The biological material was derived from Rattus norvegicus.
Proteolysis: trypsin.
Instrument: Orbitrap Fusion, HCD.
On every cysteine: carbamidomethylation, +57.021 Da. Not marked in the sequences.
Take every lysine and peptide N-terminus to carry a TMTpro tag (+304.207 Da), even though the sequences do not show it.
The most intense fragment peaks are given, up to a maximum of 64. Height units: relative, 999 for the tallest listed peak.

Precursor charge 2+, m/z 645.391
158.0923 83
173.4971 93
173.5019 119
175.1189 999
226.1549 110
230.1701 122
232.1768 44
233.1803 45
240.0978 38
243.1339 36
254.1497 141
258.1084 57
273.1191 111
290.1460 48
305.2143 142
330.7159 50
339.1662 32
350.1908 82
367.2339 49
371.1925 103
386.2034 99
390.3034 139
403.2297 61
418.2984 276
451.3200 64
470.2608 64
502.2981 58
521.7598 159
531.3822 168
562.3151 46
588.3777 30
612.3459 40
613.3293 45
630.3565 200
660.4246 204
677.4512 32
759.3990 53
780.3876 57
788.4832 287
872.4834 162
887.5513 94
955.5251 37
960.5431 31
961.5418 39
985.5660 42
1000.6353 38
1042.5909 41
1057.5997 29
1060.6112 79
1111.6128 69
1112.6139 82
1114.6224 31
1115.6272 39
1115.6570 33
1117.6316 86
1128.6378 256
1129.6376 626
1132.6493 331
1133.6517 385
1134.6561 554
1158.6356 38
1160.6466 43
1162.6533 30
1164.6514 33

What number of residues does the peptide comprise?
A total of 8 residues.

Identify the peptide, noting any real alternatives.
  IIEQVLDR (99%)

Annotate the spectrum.
175.1189: y1 | 788.4832: b4 | 418.2984: b1 | 660.4246: b3 | 630.3565: y5 | 531.3822: b2 | 872.4834: y7 | 305.2143: whole tag | 390.3034: a1 | 273.1191: y2-NH3 | 371.1925: internal IEQ | 386.2034: y3-NH3 | 887.5513: b5 | 158.0923: y1-NH3 | 470.2608: internal IEQV | 403.2297: y3 | 502.2981: y4 | 258.1084: internal EQ | 759.3990: y6 | 290.1460: y2 | 613.3293: y5-NH3 | 612.3459: y5-H2O | 240.0978: internal EQ-H2O | 1000.6353: b6 | 243.1339: internal IE | 1115.6570: b7

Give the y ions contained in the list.
y1, y2, y3, y4, y5, y6 and y7.

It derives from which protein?
Vacuolar protein sorting-associated protein 33B (Vps33b, Q63616), residues 524 to 531.

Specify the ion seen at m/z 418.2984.
For m/z 418.2984, the assignment is b1: the first residue (I), charge 1+.

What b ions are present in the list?
b1, b2, b3, b4, b5, b6 and b7.